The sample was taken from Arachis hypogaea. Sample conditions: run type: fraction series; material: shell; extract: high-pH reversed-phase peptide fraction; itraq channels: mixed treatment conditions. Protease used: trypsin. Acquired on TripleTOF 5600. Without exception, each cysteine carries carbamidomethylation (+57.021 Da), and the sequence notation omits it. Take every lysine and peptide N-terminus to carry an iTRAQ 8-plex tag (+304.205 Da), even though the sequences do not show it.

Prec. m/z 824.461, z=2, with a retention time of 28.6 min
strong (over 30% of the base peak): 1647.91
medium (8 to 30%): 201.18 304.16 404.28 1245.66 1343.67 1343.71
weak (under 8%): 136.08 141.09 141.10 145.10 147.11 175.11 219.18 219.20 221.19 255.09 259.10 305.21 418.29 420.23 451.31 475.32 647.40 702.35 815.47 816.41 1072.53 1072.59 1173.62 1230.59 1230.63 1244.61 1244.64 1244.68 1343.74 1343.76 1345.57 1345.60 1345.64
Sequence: VATAWLNNEAVR
Reliability: strong, 90%
Calculated mass: 1646.9047 Da; Share of listed intensity explained: 46%; Bonds covered: 4 of 11; Order taken from the database: T3-A4, W5-L6, N7-R12
Fragment matches:
m/z 702.35: y6
m/z 1244.64: y11
m/z 404.28: b1
m/z 475.32: b2
m/z 647.40: b4
m/z 1647.91: prec